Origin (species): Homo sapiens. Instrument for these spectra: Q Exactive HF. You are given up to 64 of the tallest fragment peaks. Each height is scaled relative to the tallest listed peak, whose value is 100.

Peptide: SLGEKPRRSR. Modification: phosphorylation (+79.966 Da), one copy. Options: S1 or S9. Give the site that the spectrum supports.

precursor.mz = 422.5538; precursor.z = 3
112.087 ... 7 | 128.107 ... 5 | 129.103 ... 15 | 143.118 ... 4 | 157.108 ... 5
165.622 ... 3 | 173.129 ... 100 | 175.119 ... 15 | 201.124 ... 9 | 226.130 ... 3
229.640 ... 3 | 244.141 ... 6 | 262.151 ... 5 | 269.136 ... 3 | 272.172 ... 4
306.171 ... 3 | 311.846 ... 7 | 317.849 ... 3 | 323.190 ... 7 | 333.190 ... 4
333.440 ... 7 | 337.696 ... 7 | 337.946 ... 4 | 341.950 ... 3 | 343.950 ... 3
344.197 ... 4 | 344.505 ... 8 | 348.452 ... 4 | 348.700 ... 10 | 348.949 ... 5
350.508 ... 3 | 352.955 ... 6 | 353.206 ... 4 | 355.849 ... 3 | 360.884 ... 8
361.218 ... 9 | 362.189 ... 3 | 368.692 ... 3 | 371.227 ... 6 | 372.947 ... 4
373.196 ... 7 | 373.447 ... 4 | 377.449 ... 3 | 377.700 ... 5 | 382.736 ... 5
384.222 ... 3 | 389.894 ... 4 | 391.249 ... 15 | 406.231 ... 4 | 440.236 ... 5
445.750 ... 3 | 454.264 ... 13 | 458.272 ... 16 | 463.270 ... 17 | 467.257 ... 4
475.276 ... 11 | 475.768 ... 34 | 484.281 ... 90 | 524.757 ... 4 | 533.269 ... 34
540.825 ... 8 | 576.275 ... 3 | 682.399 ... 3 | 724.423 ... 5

S9 accounts for y6^2 at 440.236 and y8^2 at 533.269, which S1 cannot do. The modified site is S9, giving SLGEKPRRS[Phospho]R.

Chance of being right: 99%
Ion assignments: 112.087 -> imm R-17 | 157.108 -> y1-18 | 173.129 -> a2 | 175.119 -> y1 | 201.124 -> b2 | 244.141 -> y2-98 | 355.849 -> y8^3 | 389.894 -> prec-98^3 | 391.249 -> y6-98^2 | 440.236 -> y6^2 | 454.264 -> b8-17^2 | 484.281 -> y8-98^2 | 524.757 -> y8-17^2 | 533.269 -> y8^2 | 540.825 -> y9-98^2